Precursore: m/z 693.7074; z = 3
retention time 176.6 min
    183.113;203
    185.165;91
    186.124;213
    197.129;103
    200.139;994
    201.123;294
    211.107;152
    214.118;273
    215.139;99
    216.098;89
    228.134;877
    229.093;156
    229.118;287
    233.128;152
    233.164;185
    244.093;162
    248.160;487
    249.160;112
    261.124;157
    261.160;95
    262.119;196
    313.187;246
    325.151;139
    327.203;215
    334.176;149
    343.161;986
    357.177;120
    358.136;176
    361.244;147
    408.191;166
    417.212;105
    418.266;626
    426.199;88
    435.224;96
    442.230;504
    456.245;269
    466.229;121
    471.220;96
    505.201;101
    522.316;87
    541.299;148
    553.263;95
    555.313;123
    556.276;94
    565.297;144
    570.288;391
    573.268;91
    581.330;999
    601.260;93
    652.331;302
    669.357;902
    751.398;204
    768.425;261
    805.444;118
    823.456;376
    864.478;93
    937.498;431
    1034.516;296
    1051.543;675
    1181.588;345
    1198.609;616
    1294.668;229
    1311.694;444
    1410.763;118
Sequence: NLDINVVLFNNEIYGLTK
Confidence: high, 99%
Mass error: -2.1 ppm | Matched intensity: 89% | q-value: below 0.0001 | Protein's organism: Chlorobaculum tepidum | Observed mass: 2078.100 Da | Stretches of unproven order: N1-L2, E12-I13, T17-K18
Fragment ions:
    183.113;203 n/a
    185.165;91 n/a
    186.124;213 internal NV-CO
    197.129;103 internal LT-H2O
    200.139;994 a2
    201.123;294 y4-NH3^2
    211.107;152 b2-NH3
    214.118;273 internal NV
    215.139;99 internal LT
    216.098;89 internal NE-CO
    228.134;877 b2
    229.093;156 internal NN
    229.118;287 internal LD
    233.128;152 n/a
    233.164;185 internal LF-CO
    244.093;162 internal NE
    248.160;487 y2
    249.160;112 n/a
    261.124;157 n/a
    261.160;95 internal LF
    262.119;196 internal FN
    313.187;246 internal NVV
    325.151;139 b3-H2O
    327.203;215 internal INV
    334.176;149 internal IYG
    343.161;986 b3
    357.177;120 internal NEI
    358.136;176 internal NNE
    361.244;147 y3
    408.191;166 n/a
    417.212;105 n/a
    418.266;626 y4
    426.199;88 n/a
    435.224;96 internal YGLT
    442.230;504 internal DINV
    456.245;269 b4
    466.229;121 n/a
    471.220;96 internal NNEI
    505.201;101 internal FNNE
    522.316;87 n/a
    541.299;148 n/a
    553.263;95 b5-NH3
    555.313;123 n/a
    556.276;94 n/a
    565.297;144 n/a
    570.288;391 b5
    573.268;91 n/a
    581.330;999 y5
    601.260;93 n/a
    652.331;302 b6-NH3
    669.357;902 b6
    751.398;204 b7-NH3
    768.425;261 b7
    805.444;118 y7-H2O
    823.456;376 y7
    864.478;93 b8-NH3
    937.498;431 y8
    1034.516;296 y9-NH3
    1051.543;675 y9
    1181.588;345 y10-NH3
    1198.609;616 y10
    1294.668;229 y11-NH3
    1311.694;444 y11
    1410.763;118 y12

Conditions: Sample from Chlorobaculum tepidum TLS. Sample conditions: material: whole cell lysate; time: 40 hours post incubation. Protease: trypsin. These are HCD spectra.